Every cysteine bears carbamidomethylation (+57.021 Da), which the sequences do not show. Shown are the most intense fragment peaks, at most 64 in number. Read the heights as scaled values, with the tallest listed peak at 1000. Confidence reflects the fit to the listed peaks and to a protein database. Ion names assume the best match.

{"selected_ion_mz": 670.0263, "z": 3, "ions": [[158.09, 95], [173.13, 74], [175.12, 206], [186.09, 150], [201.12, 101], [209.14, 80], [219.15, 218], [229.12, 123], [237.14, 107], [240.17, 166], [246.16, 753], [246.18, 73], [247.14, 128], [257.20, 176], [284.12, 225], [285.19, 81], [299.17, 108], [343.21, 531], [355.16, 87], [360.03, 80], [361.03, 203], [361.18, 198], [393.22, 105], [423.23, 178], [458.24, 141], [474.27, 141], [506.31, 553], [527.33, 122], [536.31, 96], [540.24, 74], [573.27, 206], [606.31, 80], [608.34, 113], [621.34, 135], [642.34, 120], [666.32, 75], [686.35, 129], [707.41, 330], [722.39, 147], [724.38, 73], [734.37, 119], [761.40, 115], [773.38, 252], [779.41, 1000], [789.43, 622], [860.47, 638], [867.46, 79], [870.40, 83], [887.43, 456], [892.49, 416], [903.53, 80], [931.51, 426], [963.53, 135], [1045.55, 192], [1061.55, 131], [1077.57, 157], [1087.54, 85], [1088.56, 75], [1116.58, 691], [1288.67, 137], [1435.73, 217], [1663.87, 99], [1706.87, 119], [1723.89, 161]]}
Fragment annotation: 175.12: y1 +R, 246.16: y2 +A, 361.18: y3 +N[+0.9840], 474.27: y4 +I, 621.34: y5 +F, 722.39: y6 +T, 779.41: y7 +G, 892.49: y8 +L, 963.53: y9 +A, 1077.57: y10 +N, 237.14: b2 +HV, 393.22: b4 +GV, 506.31: b5 +L, 789.43: b8 +PAD, 860.47: b9 +A, 931.51: b10 +A, 1045.55: b11 +N, 1116.58: b12 +A, 158.09: y1-NH3, 761.40: y7-H2O, 209.14: a2, 186.09: AN internal, 201.12: IN[+0.9840]-CO internal, 229.12: IN[+0.9840] internal, 284.12: PAD internal, 299.17: NAL internal, 355.16: PADA internal, 540.24: PADAAN internal
First choice: HVGVLPADAANALGTFIN[+0.9840]AR
Confidence in the match: 98%
Mods: deamidation on N18; Calculated mass: 2007.0538 Da; Share of listed intensity explained: 59%; Bonds covered: 15 of 19; Protein: UDP-N-acetylmuramate--L-alanyl-gamma-D-glutamyl-meso-2,6-diaminoheptandioate ligase (mpl, A0A7H8U9Q1); Species: Enterobacter cloacae

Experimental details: In terms of species, the sample is from Enterobacter cloacae. Sample details: strain: ATCC 23355; material: cell lysate; extract: streptavidin enrichment of click-labelled proteins. The digesting enzyme was trypsin. The measurements were made on Q Exactive Plus. Processing: isotope clusters collapsed and converted to charge 1; other peaks left as measured.